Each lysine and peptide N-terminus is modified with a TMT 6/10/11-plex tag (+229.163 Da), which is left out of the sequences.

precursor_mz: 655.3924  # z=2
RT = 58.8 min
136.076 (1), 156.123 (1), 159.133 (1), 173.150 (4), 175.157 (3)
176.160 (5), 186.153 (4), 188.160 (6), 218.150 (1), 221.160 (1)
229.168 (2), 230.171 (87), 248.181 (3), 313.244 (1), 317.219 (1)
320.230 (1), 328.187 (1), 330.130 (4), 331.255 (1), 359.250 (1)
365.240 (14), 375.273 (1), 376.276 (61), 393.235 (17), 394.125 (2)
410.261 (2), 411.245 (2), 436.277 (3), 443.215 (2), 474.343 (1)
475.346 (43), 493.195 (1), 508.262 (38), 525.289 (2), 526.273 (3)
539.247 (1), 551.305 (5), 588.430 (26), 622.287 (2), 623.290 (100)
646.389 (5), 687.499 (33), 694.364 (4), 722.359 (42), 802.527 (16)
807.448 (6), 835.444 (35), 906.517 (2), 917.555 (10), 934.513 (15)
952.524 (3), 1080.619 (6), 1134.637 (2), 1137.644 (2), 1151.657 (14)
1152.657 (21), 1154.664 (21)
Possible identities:
1. YDDVIVK (99%)
Elemental formula: C55[13C]8H102N10[15N]2O17 | Theoretical neutral mass: 1308.7695 Da | Precursor error: +0.6 ppm | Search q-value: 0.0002 | Source protein: Muscle-specific protein 300 kDa (Msp300, M9MRD1) | Residues: 7386-7392 | Species: Drosophila melanogaster | Order not shown by the fragments: none
Labelled peaks:
136.08  Y immonium
230.17  whole tag
328.19  DVI internal
330.13  DDV internal
359.25  y_1-NH3+
365.24  a_1+
376.28  y_1+
393.24  b_1+
443.22  DDVI internal
475.35  y_2+
508.26  b_2+
588.43  y_3+
623.29  b_3+
646.39  prec-H2O++
687.50  y_4+
694.36  a_4+
722.36  b_4+
802.53  y_5+
807.45  a_5+
835.44  b_5+
906.52  a_6+
917.56  y_6+
934.51  b_6+

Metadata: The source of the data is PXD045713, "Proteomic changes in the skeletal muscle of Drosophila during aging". The sample is from Drosophila melanogaster. The study asks how the skeletal muscle proteome of Drosophila changes with age, as part of work on the ubiquitin-conjugating enzyme UBE2D/eff in proteostasis. Thoraces from young (1-week) and old (8-week) male w1118 flies (5 biological replicates each) were TMT-labelled, pooled and fractionated, so every run holds all samples. Conditions of this sample: run type: fraction series; strain: w1118; material: thorax (skeletal muscle), male; mixed conditions: age 1 week and 8 weeks; fraction: 12. The peptides result from digestion with trypsin. MS/MS on Orbitrap Fusion, fragmentation by HCD.